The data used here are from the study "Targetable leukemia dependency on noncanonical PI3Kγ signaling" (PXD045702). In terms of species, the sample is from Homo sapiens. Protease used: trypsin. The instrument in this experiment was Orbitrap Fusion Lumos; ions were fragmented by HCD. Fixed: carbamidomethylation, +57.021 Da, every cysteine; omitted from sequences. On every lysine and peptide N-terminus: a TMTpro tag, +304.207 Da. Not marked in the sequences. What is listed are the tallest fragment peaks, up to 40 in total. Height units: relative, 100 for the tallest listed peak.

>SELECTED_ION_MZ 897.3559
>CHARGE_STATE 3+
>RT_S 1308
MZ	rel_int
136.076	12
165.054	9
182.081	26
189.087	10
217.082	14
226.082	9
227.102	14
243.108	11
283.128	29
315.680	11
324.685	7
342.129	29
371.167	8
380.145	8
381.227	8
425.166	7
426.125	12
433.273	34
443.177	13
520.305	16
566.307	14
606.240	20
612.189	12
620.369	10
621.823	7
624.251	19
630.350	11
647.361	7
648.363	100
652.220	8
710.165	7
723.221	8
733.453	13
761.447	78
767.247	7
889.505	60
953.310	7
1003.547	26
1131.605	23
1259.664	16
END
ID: QSQIQNQQGEDS[Phospho]GS[Phospho]DPEDTY 99%
Monoisotopic mass: 2689.0391 Da
Bonds covered: 11 of 19
Protein's organism: Homo sapiens
Observed mass: 2689.046 Da
Order not fixed by the main ion series: G9-D15, P16-D18
Marked peaks: 136.076 immonium Y, 182.081 y1+, 189.087 int. DT-CO, 217.082 int. DT, 227.102 int. PE, 243.108 int. QN, 283.128 y2+, 342.129 int. DPE, 371.167 int. QNQ, 380.145 y3-H2O+, 433.273 b1+, 443.177 int. PEDT, 520.305 b2+, 606.240 y5-H2O+, 620.369 a3+, 624.251 y5+, 630.350 b3-H2O+, 648.363 b3+, 733.453 a4+, 761.447 b4+, 889.505 b5+, 1003.547 b6+, 1131.605 b7+, 1259.664 b8+